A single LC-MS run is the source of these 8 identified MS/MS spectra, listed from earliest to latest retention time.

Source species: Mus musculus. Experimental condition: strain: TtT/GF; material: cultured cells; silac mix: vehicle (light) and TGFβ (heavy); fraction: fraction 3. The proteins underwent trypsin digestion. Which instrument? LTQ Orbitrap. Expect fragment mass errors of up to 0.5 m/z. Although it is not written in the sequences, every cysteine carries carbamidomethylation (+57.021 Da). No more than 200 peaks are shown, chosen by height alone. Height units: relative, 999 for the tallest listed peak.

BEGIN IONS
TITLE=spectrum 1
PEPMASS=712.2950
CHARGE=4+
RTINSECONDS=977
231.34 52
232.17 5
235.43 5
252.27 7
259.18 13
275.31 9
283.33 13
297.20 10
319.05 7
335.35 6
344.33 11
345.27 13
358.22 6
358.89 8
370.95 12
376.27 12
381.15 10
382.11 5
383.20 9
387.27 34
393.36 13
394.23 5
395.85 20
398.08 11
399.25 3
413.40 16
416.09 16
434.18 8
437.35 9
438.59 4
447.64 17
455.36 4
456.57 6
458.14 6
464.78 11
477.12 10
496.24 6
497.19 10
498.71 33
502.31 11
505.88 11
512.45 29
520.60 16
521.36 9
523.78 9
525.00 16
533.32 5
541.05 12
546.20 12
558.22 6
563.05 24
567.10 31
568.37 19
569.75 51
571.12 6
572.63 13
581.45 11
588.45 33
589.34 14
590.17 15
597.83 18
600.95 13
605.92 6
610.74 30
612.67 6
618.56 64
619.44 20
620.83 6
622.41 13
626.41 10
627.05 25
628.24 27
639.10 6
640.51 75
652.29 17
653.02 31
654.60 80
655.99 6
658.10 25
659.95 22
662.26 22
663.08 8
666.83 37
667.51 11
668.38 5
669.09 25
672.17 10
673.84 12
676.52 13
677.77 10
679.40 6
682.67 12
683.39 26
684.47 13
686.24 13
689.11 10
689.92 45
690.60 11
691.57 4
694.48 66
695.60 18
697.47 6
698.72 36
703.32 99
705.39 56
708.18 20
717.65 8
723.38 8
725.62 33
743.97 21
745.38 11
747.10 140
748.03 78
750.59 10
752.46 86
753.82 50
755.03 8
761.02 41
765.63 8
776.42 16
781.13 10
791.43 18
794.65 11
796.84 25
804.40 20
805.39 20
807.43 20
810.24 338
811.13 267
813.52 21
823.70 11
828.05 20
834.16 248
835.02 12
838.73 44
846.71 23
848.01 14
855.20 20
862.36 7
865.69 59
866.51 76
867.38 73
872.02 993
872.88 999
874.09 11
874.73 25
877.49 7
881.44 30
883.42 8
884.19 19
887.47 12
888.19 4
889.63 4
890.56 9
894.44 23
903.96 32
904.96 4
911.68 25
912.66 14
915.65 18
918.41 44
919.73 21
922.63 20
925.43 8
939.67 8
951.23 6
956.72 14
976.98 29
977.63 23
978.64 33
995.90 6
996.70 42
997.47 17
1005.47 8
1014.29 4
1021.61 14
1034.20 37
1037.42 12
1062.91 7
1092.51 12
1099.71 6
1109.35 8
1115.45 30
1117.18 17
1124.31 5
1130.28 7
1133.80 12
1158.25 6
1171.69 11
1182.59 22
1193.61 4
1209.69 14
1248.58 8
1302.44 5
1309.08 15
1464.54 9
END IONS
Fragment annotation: y3 +PHK(+6) 387.27, y7 894.44, y30^3+ 872.88, b25^2+ 976.98, b27^2+ +NY 1115.45
Interpretation: TENAGDQHGGGGGGGSGAAGGGGGENYDDPHK(+6) (99%)
Protein's organism: Mus musculus

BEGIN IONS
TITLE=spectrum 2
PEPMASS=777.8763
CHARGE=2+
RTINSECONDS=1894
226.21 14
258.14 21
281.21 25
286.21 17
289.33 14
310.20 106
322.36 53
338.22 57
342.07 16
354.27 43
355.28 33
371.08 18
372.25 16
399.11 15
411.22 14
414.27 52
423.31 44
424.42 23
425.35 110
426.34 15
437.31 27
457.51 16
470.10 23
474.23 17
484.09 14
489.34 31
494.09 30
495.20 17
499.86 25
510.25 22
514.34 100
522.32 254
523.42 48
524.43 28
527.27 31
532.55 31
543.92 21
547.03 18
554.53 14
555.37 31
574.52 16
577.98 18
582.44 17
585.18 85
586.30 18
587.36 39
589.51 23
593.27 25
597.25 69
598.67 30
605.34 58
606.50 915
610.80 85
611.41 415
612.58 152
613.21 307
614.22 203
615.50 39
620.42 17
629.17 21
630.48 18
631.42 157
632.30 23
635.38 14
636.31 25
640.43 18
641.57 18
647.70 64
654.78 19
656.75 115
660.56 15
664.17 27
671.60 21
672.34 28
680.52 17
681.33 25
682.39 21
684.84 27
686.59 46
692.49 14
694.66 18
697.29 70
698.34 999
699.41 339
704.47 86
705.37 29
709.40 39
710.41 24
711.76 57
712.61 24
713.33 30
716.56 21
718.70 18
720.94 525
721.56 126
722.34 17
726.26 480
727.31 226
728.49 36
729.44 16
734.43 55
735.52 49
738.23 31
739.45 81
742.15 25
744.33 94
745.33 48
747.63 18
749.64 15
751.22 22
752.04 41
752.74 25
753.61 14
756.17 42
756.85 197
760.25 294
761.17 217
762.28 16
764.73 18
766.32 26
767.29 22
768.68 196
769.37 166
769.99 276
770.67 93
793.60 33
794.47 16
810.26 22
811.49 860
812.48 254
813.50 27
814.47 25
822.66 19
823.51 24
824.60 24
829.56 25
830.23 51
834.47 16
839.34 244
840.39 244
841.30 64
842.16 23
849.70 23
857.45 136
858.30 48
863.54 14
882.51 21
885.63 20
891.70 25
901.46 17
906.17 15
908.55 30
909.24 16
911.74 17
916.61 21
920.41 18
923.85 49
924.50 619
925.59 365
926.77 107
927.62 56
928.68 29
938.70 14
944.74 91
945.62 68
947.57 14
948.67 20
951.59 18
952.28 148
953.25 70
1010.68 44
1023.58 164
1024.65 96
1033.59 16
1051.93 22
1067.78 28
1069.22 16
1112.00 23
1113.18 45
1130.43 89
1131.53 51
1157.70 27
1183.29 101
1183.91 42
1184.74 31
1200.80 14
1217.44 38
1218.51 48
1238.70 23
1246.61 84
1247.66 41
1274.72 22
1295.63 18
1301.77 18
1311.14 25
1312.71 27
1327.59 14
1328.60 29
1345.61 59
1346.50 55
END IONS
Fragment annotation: y3 +AGK(+6) 281.21, y4 +G 338.22, y5 +S 425.35, y7 +GE 611.41, y8 +S 698.34, y9 +I 811.49, y10 +I 924.50, y11 +V 1023.58, b5 631.42, b6 +I 744.33, b7 +I 857.45, b10 +SGE 1130.43, b13 +SGA 1345.61, y8-NH3 681.33, y14-H2O^2+ 704.47, b3-H2O 354.27, b4-H2O 514.34, b5-H2O 613.21, b6-H2O 726.26, b13-NH3 1328.60, a12 1246.61, y5 13C 426.34, y7 13C 612.58, b5 13C 632.30, y8 13C 699.41, b6 13C 745.33, y9 13C 812.48, b7 13C 858.30, y10 13C 925.59, y11 13C 1024.65, b10 13C 1131.53, b13 13C 1346.50
Interpretation: ENQCVIISGESGAGK(+6) (99%)

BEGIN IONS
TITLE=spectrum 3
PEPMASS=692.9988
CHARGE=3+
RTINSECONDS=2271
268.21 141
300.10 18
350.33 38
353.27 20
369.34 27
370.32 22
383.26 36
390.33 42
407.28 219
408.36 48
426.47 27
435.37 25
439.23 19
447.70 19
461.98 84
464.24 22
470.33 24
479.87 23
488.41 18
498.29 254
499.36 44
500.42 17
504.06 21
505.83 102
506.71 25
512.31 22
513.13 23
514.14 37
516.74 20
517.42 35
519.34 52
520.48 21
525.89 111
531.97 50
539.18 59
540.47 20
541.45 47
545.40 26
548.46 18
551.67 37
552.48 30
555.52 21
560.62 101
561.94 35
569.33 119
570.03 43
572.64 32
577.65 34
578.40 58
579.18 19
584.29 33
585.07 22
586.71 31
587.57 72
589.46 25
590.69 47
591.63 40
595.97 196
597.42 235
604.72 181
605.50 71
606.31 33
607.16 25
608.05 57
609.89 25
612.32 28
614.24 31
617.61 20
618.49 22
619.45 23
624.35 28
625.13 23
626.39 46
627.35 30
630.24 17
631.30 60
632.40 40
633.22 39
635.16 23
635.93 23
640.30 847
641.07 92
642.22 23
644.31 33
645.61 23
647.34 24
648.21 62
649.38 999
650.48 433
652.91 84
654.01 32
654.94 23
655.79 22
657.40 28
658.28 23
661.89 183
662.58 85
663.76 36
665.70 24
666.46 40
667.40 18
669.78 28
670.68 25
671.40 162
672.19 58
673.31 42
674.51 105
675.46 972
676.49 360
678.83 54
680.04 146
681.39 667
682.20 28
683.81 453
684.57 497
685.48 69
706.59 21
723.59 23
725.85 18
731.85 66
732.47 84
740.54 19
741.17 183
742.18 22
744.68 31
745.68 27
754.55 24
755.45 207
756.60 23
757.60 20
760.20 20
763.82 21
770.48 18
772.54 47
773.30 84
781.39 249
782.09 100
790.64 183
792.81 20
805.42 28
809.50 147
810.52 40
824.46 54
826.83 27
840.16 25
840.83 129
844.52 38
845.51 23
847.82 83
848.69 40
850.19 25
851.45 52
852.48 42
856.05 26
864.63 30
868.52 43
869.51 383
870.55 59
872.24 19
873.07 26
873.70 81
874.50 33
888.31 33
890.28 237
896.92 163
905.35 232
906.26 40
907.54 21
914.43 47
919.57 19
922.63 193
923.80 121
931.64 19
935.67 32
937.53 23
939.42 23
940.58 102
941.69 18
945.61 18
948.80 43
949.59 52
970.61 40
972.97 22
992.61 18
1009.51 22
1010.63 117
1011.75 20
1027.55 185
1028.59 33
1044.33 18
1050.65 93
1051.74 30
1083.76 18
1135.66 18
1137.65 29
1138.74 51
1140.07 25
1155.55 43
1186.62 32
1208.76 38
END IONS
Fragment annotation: y2 +SR(+6) 268.21, y3 +D 383.26, y4 +D 498.29, y5 +V 597.42, y6 +S 684.57, y7 +A 755.45, y8 +N 869.51, y9 +A 940.58, y10 +S 1027.55, b3 +IHV 350.33, b7 809.50, b8 +L 922.63, b9 +Q 1050.65, b9^2+ 525.89, b11 +SA 1208.76, b12^2+ +N 661.89, b14^2+ +AS 741.17, b15^2+ +V 790.64, b11-H2O^2+ 595.97, b12-H2O^2+ 652.91, b8^2+ or y9-H2O^2+ 461.98, b10^2+ or y11-H2O^2+ 569.33, y4 13C 499.36, y6 13C 685.48, y7 13C 756.60, b7 13C 810.52, y8 13C 870.55, b8 13C 923.80, y9 13C 941.69, y10 13C 1028.59, b9 13C 1051.74
Interpretation: IHVSDQELQSANASVDDSR(+6) (99%)
Protein's organism: Mus musculus

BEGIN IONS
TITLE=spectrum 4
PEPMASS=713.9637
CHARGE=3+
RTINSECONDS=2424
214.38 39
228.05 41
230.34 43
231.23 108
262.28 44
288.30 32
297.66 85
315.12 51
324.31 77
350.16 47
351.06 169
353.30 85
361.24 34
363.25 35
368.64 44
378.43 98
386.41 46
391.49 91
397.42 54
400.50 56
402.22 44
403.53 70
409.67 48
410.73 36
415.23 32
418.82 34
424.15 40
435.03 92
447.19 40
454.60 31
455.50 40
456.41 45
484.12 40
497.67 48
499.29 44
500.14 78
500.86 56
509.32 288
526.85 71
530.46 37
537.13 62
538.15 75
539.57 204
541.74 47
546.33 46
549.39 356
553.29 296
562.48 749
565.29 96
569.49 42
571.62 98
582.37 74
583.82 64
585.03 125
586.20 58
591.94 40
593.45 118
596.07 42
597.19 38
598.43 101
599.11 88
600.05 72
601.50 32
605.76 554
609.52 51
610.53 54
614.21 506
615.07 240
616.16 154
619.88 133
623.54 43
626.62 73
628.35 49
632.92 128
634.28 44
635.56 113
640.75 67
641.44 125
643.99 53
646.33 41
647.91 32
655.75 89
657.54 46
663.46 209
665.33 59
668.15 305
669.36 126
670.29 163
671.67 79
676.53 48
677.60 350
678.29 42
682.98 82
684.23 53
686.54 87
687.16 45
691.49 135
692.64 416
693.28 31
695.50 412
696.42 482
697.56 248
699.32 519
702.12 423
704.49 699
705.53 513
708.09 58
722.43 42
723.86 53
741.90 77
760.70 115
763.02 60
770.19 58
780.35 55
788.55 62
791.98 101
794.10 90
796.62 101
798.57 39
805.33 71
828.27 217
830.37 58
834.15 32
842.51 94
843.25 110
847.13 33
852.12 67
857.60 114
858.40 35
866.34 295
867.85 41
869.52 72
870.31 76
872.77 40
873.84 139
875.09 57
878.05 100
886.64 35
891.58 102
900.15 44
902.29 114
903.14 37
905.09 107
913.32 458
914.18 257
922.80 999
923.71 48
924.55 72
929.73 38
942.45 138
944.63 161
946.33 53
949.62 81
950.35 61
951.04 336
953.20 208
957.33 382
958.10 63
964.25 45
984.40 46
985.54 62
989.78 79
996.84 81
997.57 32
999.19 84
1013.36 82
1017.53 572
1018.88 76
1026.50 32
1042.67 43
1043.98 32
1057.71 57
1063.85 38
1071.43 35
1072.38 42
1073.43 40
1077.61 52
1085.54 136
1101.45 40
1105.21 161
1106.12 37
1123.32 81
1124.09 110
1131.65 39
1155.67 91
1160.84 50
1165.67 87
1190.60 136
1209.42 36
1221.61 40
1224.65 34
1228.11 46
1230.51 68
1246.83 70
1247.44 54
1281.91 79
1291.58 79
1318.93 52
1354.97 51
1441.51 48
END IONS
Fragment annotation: y6 699.32, y8 +DV 913.32, y9 +I 1026.50, y10^2+ +P 562.48, y11^2+ +D 619.88, y15^2+ 843.25, b8 902.29, b9 +D 1017.53, b9^2+ 509.32, b11^2+ +PI 614.21, b13 +DV 1441.51, b17^2+ 951.04, y16^2+ or b16^2+ 922.80, b8 13C 903.14, y8 13C 914.18
Interpretation: HTGCCGDNDPIDVCEIGSK(+6) (99%)
Protein's organism: Mus musculus

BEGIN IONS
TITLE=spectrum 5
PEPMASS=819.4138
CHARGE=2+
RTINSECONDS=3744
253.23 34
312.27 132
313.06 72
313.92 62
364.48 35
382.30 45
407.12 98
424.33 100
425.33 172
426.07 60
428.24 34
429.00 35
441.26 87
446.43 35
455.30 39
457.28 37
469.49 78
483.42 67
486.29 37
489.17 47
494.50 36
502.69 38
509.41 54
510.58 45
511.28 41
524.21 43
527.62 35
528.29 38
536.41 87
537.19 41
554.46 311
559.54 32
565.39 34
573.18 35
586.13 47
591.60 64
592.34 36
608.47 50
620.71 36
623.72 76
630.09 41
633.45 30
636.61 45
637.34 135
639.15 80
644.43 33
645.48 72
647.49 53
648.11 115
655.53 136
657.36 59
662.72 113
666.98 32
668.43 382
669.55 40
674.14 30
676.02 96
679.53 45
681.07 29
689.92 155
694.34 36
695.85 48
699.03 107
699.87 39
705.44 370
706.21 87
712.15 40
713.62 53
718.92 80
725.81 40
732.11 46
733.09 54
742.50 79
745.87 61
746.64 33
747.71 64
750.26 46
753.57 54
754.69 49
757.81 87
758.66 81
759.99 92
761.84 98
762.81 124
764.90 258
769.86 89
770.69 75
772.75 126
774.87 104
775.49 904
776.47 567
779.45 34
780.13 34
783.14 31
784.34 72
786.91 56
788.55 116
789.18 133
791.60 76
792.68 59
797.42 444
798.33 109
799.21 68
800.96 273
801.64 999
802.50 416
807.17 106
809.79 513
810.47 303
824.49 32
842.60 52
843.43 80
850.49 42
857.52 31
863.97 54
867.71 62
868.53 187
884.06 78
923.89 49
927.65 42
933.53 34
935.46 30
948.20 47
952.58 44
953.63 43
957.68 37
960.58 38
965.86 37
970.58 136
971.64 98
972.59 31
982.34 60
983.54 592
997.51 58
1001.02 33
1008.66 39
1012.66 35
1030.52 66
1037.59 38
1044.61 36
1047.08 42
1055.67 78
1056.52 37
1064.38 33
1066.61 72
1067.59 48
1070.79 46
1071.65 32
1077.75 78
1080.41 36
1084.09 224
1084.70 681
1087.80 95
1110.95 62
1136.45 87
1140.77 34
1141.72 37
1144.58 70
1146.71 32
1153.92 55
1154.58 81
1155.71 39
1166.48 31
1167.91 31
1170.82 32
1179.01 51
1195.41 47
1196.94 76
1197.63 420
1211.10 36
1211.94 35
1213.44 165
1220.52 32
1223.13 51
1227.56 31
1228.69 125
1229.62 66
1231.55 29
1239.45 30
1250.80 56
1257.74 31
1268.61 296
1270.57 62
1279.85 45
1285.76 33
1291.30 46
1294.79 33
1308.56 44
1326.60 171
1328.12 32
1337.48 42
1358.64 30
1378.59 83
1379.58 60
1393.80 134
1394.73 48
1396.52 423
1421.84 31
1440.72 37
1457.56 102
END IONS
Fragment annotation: y2 +MR(+6) 312.27, y3 +I 425.33, y5 +NE 668.43, y6 +E 797.42, y7 +A 868.53, y8 +D 983.54, y9 +T 1084.70, y10 +L 1197.63, y11 +A 1268.61, y12 +Q 1396.52, y12^2+ 699.03, b4 441.26, b6 +LT 655.53, b9 +DAE 970.58, b11 +NE 1213.44, b12 +I 1326.60, b4-NH3 424.33, b6-H2O 637.34, b8-NH3 824.49, b9-H2O 952.58, b13-NH3 1440.72, b5-H2O or y4-H2O 536.41, y4 or b5 554.46, parent-H2O^2+ 810.47, y5 13C 669.55, y6 13C 798.33, b9 13C 971.64
Interpretation: LQQALTDAENEIMR(+6) (99%)
Protein's organism: Mus musculus

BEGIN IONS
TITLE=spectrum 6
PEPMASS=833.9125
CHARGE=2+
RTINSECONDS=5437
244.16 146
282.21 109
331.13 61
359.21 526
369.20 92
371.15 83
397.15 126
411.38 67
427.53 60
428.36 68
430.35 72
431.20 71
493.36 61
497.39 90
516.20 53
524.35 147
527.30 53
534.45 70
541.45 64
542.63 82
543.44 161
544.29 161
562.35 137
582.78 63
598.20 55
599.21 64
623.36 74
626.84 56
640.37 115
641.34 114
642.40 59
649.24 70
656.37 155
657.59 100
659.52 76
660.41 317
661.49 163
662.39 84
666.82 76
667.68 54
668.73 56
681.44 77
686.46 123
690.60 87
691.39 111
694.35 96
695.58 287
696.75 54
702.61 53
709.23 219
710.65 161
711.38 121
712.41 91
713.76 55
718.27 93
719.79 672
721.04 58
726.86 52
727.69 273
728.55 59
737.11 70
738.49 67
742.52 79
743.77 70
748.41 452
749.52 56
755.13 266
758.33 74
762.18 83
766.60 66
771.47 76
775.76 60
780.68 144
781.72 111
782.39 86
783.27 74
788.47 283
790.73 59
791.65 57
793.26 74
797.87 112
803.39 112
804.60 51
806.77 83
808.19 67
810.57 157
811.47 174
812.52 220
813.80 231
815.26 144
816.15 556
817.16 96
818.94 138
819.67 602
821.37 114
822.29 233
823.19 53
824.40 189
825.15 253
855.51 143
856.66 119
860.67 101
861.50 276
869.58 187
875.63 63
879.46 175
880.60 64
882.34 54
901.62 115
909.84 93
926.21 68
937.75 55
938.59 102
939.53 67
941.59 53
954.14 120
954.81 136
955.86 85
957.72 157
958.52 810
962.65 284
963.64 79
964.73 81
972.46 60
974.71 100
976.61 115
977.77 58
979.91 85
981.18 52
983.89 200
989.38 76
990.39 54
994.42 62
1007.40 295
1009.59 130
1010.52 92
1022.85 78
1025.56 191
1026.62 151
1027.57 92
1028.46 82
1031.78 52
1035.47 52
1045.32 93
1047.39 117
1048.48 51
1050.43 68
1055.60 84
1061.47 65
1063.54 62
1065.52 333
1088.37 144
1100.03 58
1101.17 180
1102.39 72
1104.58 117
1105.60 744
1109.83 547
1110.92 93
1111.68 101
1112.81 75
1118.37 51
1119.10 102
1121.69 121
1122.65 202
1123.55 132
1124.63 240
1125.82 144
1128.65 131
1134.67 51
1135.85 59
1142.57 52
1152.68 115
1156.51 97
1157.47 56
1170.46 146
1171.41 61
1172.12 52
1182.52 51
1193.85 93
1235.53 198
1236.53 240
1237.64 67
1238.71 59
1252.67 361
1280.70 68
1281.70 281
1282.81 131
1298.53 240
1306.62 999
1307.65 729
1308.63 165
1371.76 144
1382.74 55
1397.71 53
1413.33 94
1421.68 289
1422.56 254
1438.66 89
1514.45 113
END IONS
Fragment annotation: y3 +DTK(+6) 369.20, y4 +Q 497.39, y5 +Y 660.41, y6 +Q 788.47, y7 +L 901.62, y8 +G 958.52, y9 +F 1105.60, y10 +F 1252.67, y11 +W 1438.66, y11^2+ 719.79, b4 562.35, b5 +F 709.23, b7 +GL 879.46, y6-NH3 771.47, y8-NH3 941.59, y11-NH3 1421.68, b3-H2O 397.15, b4-H2O 544.29, b5-H2O 691.39, b6-H2O 748.41, b7-H2O 861.50, b10-H2O 1280.70, a5 681.44, a9 1142.57, parent-H2O^2+ 825.15, y5 13C 661.49, b6-H2O 13C 749.52, b7 13C 880.60, y11-NH3 13C 1422.56
Interpretation: EVWFFGLQYQDTK(+6) (99%)
Protein's organism: Mus musculus

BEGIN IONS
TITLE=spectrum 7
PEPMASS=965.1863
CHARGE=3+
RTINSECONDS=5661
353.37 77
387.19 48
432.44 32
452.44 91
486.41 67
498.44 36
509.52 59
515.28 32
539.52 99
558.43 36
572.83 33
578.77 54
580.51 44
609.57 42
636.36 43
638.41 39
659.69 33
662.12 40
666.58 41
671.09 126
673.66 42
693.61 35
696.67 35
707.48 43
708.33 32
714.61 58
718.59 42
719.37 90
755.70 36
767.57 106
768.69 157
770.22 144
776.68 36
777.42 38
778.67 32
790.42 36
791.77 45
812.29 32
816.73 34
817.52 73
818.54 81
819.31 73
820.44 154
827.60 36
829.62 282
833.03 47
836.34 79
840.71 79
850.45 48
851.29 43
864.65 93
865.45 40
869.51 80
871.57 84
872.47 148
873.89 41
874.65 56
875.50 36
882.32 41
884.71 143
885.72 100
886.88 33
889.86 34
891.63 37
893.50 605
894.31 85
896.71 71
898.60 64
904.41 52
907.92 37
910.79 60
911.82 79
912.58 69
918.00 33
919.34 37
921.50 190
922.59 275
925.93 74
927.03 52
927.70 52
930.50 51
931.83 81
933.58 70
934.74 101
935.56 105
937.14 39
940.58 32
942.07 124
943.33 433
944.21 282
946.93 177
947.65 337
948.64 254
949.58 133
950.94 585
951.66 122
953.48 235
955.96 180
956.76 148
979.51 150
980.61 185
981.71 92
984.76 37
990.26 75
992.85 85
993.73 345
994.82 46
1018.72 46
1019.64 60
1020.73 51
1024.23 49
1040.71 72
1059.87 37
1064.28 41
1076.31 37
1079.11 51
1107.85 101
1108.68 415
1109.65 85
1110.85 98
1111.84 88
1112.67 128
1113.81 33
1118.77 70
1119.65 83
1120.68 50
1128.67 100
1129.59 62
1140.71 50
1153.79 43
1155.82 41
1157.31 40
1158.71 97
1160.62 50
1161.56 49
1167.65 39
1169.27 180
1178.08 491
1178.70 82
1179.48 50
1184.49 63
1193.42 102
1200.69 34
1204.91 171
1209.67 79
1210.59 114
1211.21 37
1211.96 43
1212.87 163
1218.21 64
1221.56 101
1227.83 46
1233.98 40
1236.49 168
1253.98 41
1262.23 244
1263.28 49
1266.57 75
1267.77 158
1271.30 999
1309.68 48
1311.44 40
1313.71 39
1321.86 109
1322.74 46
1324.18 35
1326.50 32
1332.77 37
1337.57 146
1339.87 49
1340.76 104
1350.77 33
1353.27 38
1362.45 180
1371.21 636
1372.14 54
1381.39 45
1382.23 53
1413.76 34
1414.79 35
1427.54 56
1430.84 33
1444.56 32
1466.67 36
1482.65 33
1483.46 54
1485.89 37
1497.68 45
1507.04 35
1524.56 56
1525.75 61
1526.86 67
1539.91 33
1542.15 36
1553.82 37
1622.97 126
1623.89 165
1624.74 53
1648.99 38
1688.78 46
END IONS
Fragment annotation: y3 +TVK(+6) 353.37, y4 +V 452.44, y5 +S 539.52, y6 +V 638.41, y7 +E 767.57, y8 +E 896.71, y9 +P 993.73, y10 +D 1108.68, y11 +Q 1236.49, y12 +T 1337.57, y14 +SE 1553.82, y22^2+ 1204.91, b4 486.41, b8 927.70, b11 +QTA 1227.83, b12 +L 1340.76, b12^2+ 671.09, b15^2+ +SET 829.62, b16^2+ +Q 893.50, b17^2+ +D 950.94, b21^2+ 1178.08, b22^2+ +S 1221.56, b23^2+ +V 1271.30, b24^2+ +T 1321.86, b25^2+ +V 1371.21, b14-H2O^2+ 770.22, b16-H2O^2+ 884.71, b17-H2O^2+ 942.07, b20-H2O^2+ 1119.65, b21-H2O^2+ 1169.27, b22-H2O^2+ 1212.87, b23-H2O^2+ 1262.23, b25-H2O^2+ 1362.45, b20^2+ or a10 1128.67, y9 13C 994.82, y10 13C 1109.65
Interpretation: R(+6)PLIDQVVQTALSETQDPEEVSVTVK(+6) (99%)

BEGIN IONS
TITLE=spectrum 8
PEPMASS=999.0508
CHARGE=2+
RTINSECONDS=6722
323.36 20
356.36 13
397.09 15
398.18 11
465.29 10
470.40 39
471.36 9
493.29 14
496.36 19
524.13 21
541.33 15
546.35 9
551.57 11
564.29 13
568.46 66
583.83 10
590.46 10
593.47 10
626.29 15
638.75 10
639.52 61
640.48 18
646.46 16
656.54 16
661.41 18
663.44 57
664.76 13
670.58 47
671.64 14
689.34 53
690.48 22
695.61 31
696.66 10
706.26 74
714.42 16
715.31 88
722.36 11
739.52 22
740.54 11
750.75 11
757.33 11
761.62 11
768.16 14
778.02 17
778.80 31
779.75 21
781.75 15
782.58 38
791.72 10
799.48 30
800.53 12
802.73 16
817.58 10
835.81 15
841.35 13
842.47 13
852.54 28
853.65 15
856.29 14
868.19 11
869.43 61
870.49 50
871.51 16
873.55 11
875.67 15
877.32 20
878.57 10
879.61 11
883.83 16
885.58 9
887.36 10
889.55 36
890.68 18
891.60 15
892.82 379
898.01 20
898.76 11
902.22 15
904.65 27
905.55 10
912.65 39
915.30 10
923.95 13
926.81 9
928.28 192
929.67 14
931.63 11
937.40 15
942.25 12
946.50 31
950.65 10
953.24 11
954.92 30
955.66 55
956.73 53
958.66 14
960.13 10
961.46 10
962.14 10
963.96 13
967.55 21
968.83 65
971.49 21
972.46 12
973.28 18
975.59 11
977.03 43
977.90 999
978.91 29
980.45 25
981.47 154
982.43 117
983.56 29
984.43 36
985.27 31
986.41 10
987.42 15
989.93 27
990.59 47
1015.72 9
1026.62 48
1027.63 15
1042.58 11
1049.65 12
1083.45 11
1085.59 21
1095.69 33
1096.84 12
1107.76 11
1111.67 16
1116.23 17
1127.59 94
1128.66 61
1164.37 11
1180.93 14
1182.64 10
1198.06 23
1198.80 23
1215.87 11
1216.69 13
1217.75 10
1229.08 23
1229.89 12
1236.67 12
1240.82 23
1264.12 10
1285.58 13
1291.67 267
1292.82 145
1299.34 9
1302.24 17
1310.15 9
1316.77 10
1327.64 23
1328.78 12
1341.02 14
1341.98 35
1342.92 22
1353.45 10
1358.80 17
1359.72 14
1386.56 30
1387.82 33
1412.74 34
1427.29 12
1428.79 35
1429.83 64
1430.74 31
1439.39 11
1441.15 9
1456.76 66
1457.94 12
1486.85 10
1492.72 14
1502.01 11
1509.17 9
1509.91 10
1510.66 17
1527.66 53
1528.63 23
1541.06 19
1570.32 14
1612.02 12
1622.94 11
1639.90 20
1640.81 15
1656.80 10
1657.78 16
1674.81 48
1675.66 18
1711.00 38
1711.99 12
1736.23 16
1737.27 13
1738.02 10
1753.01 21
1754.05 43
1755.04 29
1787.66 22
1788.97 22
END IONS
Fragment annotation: y4 470.40, y7 +ESL 799.48, y8 +L 912.65, y9 +N 1026.62, y10 +T 1127.59, y11 +L 1240.82, y13 +DT 1456.76, b9 971.49, b10 +N 1085.59, b12 +LE 1327.64, b14 +SL 1527.66, b15 +F 1674.81, b8-H2O 852.54, y4 13C 471.36, y7 13C 800.53, b8-H2O 13C 853.65, b9 13C 972.46, y9 13C 1027.63, y10 13C 1128.66, b12 13C 1328.78, y13 13C 1457.94, b14 13C 1528.63, b15 13C 1675.66
Interpretation: AIENIDTLTNLESLFLGK(+6) (90%)
Protein's organism: Mus musculus